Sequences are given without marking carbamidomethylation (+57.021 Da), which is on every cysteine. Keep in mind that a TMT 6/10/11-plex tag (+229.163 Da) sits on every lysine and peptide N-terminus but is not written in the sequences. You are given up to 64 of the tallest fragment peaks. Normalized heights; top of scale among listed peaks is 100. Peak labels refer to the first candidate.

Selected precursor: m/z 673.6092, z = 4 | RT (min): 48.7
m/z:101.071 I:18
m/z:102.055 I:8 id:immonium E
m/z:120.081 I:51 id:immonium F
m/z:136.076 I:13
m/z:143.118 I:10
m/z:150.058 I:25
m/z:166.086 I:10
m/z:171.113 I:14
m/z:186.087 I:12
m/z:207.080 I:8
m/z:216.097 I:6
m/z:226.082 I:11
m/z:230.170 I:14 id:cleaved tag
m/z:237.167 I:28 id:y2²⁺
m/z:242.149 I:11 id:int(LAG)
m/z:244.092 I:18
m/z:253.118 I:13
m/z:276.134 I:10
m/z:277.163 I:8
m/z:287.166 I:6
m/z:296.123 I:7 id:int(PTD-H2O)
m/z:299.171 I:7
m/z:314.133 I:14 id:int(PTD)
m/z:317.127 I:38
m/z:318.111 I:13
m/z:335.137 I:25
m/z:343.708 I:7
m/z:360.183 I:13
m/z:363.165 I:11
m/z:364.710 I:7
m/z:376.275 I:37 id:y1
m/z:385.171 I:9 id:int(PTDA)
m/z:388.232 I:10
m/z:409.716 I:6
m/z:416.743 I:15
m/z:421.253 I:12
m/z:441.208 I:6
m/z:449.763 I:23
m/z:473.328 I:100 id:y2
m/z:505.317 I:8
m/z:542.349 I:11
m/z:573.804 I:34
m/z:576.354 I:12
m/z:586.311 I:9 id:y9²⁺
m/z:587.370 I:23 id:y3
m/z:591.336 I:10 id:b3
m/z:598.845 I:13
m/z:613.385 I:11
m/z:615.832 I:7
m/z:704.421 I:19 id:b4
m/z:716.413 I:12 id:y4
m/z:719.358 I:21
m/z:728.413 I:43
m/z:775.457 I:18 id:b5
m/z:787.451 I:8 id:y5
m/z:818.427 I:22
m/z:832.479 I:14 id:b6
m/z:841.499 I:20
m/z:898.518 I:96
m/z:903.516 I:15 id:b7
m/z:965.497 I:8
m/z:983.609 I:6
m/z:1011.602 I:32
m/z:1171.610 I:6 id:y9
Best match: M(ox)LTLAGANEFLNPTDAAENPK (confident, 99%)
Mods: oxidation on M1; Elemental formula: C112[13C]8H193N27[15N]2O38S; Error: +3.2 ppm; Bonds covered: 11 of 20; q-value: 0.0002

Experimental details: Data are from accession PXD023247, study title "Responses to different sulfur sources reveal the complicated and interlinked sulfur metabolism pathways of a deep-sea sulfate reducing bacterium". The sample analysed here came from Oceanidesulfovibrio marinus. Sample details: run type: fraction series; strain: CS1; material: cells. The protease here was trypsin. The measurements used Q Exactive Plus as the mass spectrometer and HCD for fragmentation.